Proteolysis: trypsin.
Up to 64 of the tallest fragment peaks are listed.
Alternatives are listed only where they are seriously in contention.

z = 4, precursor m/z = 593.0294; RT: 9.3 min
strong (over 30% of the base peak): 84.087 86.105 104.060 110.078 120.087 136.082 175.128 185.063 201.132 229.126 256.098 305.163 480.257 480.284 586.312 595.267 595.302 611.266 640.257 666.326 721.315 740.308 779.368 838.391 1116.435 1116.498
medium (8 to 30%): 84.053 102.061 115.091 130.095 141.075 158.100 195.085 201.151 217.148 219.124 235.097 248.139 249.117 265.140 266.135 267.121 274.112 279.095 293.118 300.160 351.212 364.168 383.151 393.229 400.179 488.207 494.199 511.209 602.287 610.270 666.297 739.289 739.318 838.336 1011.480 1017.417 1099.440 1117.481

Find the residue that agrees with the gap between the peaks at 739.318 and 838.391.
Gap 99.073: valine (V), residue mass 99.068.

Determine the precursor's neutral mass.
Multiplying (m/z − 1.00728) by 4 gives a neutral mass of 2368.088 Da.

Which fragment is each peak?
393.229 is y3 | 480.257 is y4 | 595.267 is y5 | 666.326 is y6 | 1011.480 is y9 | 229.126 is b2 | 611.266 is b5 | 739.318 is b6 | 838.391 is b7 | 1116.498 is b9 | 158.100 is y1-NH3 | 305.163 is y2-NH3 | 721.315 is b6-H2O | 1099.440 is b9-NH3 | 201.132 is a2 | 300.160 is internal LAD | 383.151 is internal MNH | 511.209 is internal MNHQ

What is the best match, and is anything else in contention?
VEMNHQVYDIETMLADSAFR 0.99

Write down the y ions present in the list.
y3, y4, y5, y6 and y9.

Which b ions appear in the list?
b2, b5, b6, b7 and b9.